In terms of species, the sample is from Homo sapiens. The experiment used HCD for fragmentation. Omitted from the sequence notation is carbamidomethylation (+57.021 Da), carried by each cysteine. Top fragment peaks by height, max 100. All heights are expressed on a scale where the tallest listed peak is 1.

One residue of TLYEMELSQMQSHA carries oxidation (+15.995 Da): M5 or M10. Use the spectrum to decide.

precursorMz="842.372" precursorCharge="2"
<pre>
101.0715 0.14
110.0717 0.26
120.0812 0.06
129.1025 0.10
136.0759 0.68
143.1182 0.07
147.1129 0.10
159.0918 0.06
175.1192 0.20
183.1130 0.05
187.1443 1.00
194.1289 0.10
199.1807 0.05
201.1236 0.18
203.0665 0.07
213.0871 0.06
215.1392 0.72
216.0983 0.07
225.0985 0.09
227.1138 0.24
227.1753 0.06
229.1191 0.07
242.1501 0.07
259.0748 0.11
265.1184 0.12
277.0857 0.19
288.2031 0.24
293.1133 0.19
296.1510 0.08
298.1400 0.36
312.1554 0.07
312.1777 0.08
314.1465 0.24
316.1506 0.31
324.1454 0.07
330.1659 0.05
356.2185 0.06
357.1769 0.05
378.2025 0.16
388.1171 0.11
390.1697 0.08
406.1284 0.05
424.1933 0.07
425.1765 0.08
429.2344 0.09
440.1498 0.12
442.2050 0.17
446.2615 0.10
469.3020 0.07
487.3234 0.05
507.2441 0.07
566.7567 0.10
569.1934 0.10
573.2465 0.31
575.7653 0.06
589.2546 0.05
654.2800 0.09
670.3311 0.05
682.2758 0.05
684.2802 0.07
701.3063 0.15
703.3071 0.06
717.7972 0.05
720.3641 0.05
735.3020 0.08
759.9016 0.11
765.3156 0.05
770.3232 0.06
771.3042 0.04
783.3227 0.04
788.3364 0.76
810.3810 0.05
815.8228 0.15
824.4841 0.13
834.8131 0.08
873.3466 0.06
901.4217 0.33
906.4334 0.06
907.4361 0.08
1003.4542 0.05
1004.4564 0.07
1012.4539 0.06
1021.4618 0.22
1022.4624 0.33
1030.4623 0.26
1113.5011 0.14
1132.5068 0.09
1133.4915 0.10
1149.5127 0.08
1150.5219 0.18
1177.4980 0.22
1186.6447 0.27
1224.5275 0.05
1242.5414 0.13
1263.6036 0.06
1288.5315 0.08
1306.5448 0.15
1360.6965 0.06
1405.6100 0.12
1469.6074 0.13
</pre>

M5 bears the modification, and the peptide is TLYEM[+15.9949]ELSQMQSHA. With the modification on M5 there is a fit to y5+ at 573.2465, y7+ at 788.3364 and y8+ at 901.4217; with it on M10 there is not.

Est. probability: 0.99
Fragment assignments:
m/z 227.11: y2+ +HA
m/z 314.15: y3+ +S
m/z 442.21: y4+ +Q
m/z 573.25: y5+ +M
m/z 701.31: y6+ +Q
m/z 788.34: y7+ +S
m/z 901.42: y8+ +L
m/z 1030.46: y9+ +E
m/z 1177.50: y10+ +M[+15.9949]
m/z 589.25: y10++
m/z 1306.54: y11+ +E
m/z 1469.61: y12+ +Y
m/z 735.30: y12++
m/z 215.14: b2+ +TL
m/z 378.20: b3+ +Y
m/z 507.24: b4+ +E
m/z 654.28: b5+ +M[+15.9949]
m/z 783.32: b6+ +E
m/z 1242.54: b10+
m/z 424.19: y4-H2O+
m/z 425.18: y4-NH3+
m/z 684.28: y6-NH3+
m/z 770.32: y7-H2O+
m/z 771.30: y7-NH3+
m/z 1012.45: y9-H2O+
m/z 1113.50: y10-CH4SO+
m/z 1288.53: y11-H2O+
m/z 1405.61: y12-CH4SO+
m/z 703.31: y12-CH4SO++
m/z 765.32: b6-H2O+
m/z 1224.53: b10-H2O+
m/z 187.14: a2+
m/z 183.11: internal-LS-H2O
m/z 201.12: internal-LS
m/z 216.10: internal-SQ
m/z 225.10: internal-SH
m/z 259.07: internal-EM[+15.9949]-H2O
m/z 265.12: internal-YE-CO
m/z 277.09: internal-EM[+15.9949]
m/z 293.11: internal-YE
m/z 312.16: internal-ELS-H2O
m/z 330.17: internal-ELS
m/z 388.12: internal-EM[+15.9949]E-H2O
m/z 390.17: internal-M[+15.9949]EL
m/z 406.13: internal-EM[+15.9949]E
m/z 440.15: internal-YEM[+15.9949]
m/z 569.19: internal-YEM[+15.9949]E
m/z 101.07: Imm-Q
m/z 110.07: Imm-H
m/z 136.08: Imm-Y